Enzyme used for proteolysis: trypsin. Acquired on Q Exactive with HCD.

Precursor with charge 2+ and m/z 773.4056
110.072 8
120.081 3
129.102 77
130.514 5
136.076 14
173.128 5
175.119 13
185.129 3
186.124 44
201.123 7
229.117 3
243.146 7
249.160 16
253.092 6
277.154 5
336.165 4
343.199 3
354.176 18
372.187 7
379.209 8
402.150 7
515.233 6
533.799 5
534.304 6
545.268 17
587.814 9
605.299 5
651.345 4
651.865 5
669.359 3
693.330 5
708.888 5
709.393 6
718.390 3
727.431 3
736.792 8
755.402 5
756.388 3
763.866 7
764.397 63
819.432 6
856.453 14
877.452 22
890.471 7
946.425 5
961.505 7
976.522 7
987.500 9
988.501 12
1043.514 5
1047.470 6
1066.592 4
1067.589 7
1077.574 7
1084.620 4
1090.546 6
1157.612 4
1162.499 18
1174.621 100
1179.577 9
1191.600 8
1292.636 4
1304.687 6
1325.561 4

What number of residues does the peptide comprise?
15 residues.

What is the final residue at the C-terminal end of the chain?
Arginine, R.

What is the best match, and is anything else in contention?
EGGKPTVIANAEGFR (99%)

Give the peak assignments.
m/z 1174.621: y11
m/z 877.452: y8
m/z 354.176: b4-H2O
m/z 175.119: y1
m/z 587.814: y11 2+
m/z 379.209: y3
m/z 372.187: b4
m/z 1077.574: y10
m/z 243.146: internal GGK
m/z 976.522: y9
m/z 709.393: y14 2+ iso1
m/z 693.330: y6
m/z 708.888: y14 2+
m/z 651.865: y12 2+
m/z 651.345: b7-H2O
m/z 120.081: immonium F
m/z 669.359: b7

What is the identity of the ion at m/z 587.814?
m/z 587.814 represents y11 2+, namely the last 11 residues (PTVIANAEGFR), charge 2+.

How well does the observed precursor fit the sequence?
From the calculated m/z, 773.4046, an error of +1.3 ppm follows.